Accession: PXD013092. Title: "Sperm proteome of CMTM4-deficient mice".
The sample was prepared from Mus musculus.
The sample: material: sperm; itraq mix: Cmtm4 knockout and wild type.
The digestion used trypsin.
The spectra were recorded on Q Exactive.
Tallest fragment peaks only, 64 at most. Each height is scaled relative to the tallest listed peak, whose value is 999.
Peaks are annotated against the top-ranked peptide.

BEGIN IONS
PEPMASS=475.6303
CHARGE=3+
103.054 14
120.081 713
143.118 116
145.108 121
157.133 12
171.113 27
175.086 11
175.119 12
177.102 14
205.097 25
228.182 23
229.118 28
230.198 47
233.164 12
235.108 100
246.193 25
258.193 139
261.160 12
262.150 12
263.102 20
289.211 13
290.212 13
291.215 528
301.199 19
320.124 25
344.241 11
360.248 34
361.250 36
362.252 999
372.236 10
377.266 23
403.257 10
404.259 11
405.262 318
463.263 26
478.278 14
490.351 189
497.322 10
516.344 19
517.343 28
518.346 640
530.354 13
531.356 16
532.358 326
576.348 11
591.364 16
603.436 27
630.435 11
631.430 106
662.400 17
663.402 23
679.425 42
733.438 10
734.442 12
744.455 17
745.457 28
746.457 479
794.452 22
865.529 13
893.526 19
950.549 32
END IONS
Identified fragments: 120.081 imm F, 143.118 int. GL-CO, 145.108 tag ion, 171.113 int. GL, 177.102 int. FG-CO, 205.097 int. FG, 229.118 int. ID, 230.198 a1+, 233.164 int. FL-CO, 235.108 int. DF-CO, 258.193 b1+, 261.160 int. FL, 263.102 int. DF, 291.215 y1+, 320.124 int. DFG, 344.241 y2-H2O+, 362.252 y2+, 377.266 a2+, 405.262 b2+, 490.351 a3+, 518.346 b3+, 532.358 y4+, 603.436 a4+, 631.430 b4+, 662.400 y5-NH3+, 679.425 y5+, 746.457 b5+, 794.452 y6+, 865.529 a6+, 893.526 b6+, 950.549 b7+
Peptide call: [+144.1021]-LFLIDFGLAK[+144.1021], 0.99
Precursor error: +0.6 ppm; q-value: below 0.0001; Taxon: Mus musculus; Order not shown by the fragments: none